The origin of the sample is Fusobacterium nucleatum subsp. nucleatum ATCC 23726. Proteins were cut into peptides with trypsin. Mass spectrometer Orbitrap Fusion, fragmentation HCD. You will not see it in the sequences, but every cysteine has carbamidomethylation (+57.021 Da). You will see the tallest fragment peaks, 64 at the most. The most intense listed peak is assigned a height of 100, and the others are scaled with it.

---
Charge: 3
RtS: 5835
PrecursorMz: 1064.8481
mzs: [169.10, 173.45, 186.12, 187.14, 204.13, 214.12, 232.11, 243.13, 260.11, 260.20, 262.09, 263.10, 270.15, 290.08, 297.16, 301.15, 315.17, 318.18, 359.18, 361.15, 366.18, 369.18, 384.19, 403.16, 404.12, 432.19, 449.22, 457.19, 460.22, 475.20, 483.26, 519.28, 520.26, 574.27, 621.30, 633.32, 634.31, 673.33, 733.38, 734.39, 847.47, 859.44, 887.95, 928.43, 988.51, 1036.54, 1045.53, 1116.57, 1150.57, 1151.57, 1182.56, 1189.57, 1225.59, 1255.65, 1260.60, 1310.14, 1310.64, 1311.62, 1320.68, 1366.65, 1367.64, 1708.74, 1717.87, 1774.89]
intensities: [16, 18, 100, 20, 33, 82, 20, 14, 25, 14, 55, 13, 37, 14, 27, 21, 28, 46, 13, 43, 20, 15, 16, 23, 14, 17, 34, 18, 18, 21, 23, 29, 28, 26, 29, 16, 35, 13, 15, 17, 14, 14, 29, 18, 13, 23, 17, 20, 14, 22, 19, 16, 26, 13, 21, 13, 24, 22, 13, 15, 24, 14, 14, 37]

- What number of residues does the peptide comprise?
  The peptide has 30 residues.

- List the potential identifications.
  NVTCVVAACENSIGPNAYRPGDILTAMNGK [99%]

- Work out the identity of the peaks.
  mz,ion
186.12,a2
214.12,b2
262.09,TC internal
318.18,y3
361.15,VTC internal
1774.89,y17
449.22,y4
204.13,y2
621.30,y6
887.95,y17 2+
520.26,y5
315.17,b3
297.16,b3-H2O
574.27,b5
260.11,CV internal
1310.64,y25 2+ M+1
1260.60,y24 2+
475.20,b4
301.15,y3-NH3
1116.57,y11
232.11,CV-CO internal
457.19,b4-H2O
460.22,VTCV internal
432.19,y4-NH3
734.39,y7
1189.57,y22 2+
1717.87,y16
847.47,y8
859.44,y16 2+
404.12,CEN internal
290.08,CE internal
1310.14,y25 2+
359.18,CVV internal
673.33,b6
1255.65,y12-NH3
Another precursor seems to contribute: FDGTIEVTDDGFVVNGDSIK [z=2] - y2 260.20, b2 263.10, y5 519.28, y6 633.32, y11 1150.57, y13 1366.65